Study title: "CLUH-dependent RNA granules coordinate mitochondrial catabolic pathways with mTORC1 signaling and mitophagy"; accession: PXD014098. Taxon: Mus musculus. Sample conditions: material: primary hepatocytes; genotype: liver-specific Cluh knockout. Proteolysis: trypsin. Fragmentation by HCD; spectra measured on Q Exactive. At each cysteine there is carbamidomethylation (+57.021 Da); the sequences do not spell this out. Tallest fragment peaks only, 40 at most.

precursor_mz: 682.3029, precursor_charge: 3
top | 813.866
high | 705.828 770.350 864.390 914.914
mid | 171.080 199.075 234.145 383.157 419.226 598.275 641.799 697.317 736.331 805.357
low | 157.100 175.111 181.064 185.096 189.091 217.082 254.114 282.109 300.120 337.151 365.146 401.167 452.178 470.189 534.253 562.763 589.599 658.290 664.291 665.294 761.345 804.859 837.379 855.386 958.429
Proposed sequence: ESTTSEQSARMTAMDNASK
Confidence in the match: 99%
Modifications: none | Share of listed intensity explained: 72% | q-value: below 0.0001 | Protein match: ATP synthase F(1) complex subunit gamma, mitochondrial (Atp5f1c, Q91VR2) | Position in protein: 244-262
Matched peaks: 217.082 [b2]; 234.145 [y2]; 300.120 [b3-H2O]; 401.167 [b4-H2O]; 419.226 [y4]; 534.253 [y5]; 562.763 [y10++]; 641.799 [y12++]; 665.294 [y6]; 697.317 [y13-NH3++]; 705.828 [y13++]; 736.331 [y7]; 761.345 [y14-H2O++]; 770.350 [y14++]; 804.859 [y15-H2O++]; 805.357 [y15-NH3++]; 813.866 [y15++]; 837.379 [y8]; 855.386 [y16-H2O++]; 864.390 [y16++]; 914.914 [y17++]; 958.429 [y18++]